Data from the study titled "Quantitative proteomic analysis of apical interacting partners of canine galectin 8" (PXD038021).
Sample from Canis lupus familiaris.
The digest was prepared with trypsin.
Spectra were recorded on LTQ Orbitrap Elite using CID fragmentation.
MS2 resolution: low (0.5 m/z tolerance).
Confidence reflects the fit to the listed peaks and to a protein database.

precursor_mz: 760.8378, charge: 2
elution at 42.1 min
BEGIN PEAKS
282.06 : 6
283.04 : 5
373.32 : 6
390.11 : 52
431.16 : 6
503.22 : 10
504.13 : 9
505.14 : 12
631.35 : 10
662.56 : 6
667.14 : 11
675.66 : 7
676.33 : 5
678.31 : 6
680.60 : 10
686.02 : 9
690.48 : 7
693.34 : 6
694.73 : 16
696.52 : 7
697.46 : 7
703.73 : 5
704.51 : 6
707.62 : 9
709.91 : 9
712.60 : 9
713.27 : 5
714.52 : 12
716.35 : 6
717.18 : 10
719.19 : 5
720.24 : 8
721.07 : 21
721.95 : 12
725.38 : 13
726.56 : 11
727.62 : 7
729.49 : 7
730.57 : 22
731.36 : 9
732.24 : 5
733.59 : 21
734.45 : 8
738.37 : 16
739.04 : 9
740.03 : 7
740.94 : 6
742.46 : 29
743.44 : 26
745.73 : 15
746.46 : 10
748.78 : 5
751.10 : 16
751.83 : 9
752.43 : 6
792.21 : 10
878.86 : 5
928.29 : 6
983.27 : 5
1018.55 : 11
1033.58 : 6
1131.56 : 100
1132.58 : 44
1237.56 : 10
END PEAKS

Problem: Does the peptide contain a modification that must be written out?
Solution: Yes, carbamidomethylation on C8 and carbamidomethylation on C12.

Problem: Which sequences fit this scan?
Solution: GLLDSEDC(cam)KLPC(cam)N
Probability: 99%

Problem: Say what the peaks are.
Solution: 390.11: y3; 503.22: y4; 631.35: y5; 730.57: b7; 751.83: prec-H2O++; 1018.55: b9; 1131.56: b10; 1132.58: b10 M+1; 1237.56: y10

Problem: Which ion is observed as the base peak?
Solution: m/z 1131.56 represents b10, namely the first 10 residues (GLLDSEDCKL), charge 1+.